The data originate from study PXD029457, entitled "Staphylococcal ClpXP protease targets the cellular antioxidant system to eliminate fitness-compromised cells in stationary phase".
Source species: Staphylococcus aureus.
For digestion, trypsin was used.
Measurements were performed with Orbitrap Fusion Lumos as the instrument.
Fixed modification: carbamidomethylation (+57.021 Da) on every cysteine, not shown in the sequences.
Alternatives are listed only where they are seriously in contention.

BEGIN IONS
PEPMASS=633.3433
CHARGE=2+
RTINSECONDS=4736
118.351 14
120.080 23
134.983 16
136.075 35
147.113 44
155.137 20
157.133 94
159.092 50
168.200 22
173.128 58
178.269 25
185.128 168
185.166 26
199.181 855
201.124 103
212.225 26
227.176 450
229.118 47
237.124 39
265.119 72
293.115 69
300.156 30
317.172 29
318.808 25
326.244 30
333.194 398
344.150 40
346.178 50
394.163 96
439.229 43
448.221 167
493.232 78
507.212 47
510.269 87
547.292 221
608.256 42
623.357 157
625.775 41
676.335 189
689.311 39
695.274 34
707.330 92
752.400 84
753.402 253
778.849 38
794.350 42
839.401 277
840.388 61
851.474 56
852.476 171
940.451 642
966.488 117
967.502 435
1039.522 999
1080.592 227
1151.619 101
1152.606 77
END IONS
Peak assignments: 136.075 -> Y immonium | 147.113 -> y1 | 159.092 -> W immonium | 173.128 -> VT-CO internal | 199.181 -> a2 | 201.124 -> VT internal | 227.176 -> b2 | 229.118 -> EV internal | 237.124 -> TY-CO internal | 265.119 -> TY internal | 293.115 -> YE internal | 326.244 -> b3 | 333.194 -> y2 | 344.150 -> EVD internal | 394.163 -> TYE internal | 448.221 -> y3 | 493.232 -> VTYE internal | 507.212 -> YEVD internal | 547.292 -> y4 | 676.335 -> y5 | 839.401 -> y6 | 940.451 -> y7 | 1039.522 -> y8 | 1152.606 -> y9
Peptide: LIVTYEVDWK, high, 99%
PTMs: none
Elemental formula: C61H92N12O17
Calculated mass: 1264.6703 Da
Precursor error: +1.3 ppm
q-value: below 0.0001
From protein: Uncharacterized leukocidin-like protein 2 (SAV2005, Q931I5)
Residues: 322-331
Precursor neutral mass: 1264.672 Da
Order taken from the database: none
Apparently also in the isolation window: LALDVEIATYR, charge 2, m/z 632.35; its peaks: 185.128 -> b2 | 510.269 -> y4 | 623.357 -> y5 | 752.400 -> y6 | 851.474 -> y7